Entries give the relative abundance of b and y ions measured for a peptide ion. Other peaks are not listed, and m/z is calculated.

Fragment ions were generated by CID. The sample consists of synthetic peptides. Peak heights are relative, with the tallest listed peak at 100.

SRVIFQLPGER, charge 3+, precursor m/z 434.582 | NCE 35
175.119 1 y1
229.622 41 y4++
286.164 5 y5++
302.184 2 b5++
350.193 3 y6++
361.183 7 y3
366.214 23 b6++
422.756 100 b7++
423.727 47 y7++
456.293 3 b4
458.236 92 y4
471.282 3 b8++
571.320 11 y5
603.361 3 b5
731.420 8 b6
844.504 14 b7

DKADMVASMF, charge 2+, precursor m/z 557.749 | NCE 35
166.086 10 y1
244.129 3 b2
297.127 27 y2
315.166 3 b3
366.173 3 b7++
384.159 28 y3
409.689 5 b8++
430.193 17 b4
455.196 78 y4
475.210 20 b9++
500.236 17 y9++
660.302 100 b6
685.305 13 y6
731.339 58 b7
800.332 22 y7
818.371 38 b8
871.369 13 y8
949.412 80 b9

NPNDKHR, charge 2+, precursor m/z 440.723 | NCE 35
175.119 20 y1
212.103 7 b2
278.154 1 y4++
312.178 46 y2
326.146 10 b3
335.175 37 y5++
383.701 100 y6++
555.300 16 y4
569.268 19 b5
669.343 10 y5
706.327 2 b6

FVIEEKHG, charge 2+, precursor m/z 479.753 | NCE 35
213.098 12 y2
247.144 42 b2
341.193 6 y3
356.685 43 y6++
360.228 4 b3
406.219 14 y7++
442.237 10 b7++
470.236 36 y4
489.271 2 b4
599.278 28 y5
618.313 6 b5
712.362 100 y6
746.408 2 b6
811.431 2 y7

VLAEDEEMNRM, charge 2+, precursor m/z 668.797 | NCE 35
213.160 13 b2
284.197 6 b3
306.159 6 y2
405.168 100 y6++
413.239 6 b4
420.202 15 y3
528.266 8 b5
551.243 23 y4
562.721 15 y9++
594.272 66 b10++
619.263 8 y10++
657.309 8 b6
680.285 15 y5
786.352 9 b7
809.328 15 y6
917.392 4 b8
924.355 26 y7
1031.435 4 b9
1053.398 11 y8
1124.435 49 y9

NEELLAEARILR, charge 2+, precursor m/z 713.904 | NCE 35
244.093 16 b2
288.203 6 y2
373.135 36 b3
379.238 2 y6++
401.287 14 y3
414.756 8 y7++
471.298 8 y8++
486.219 21 b4
513.764 7 b9++
527.840 66 y9++
557.388 6 y4
570.306 2 b10++
592.362 100 y10++
599.304 8 b5
626.848 8 b11++
628.425 55 y5
656.883 9 y11++
670.341 11 b6
757.468 10 y6
799.383 5 b7
828.505 18 y7
870.420 2 b8
941.589 11 y8
1026.521 11 b9
1054.673 6 y9
1139.605 10 b10
1183.716 3 y10
1252.690 51 b11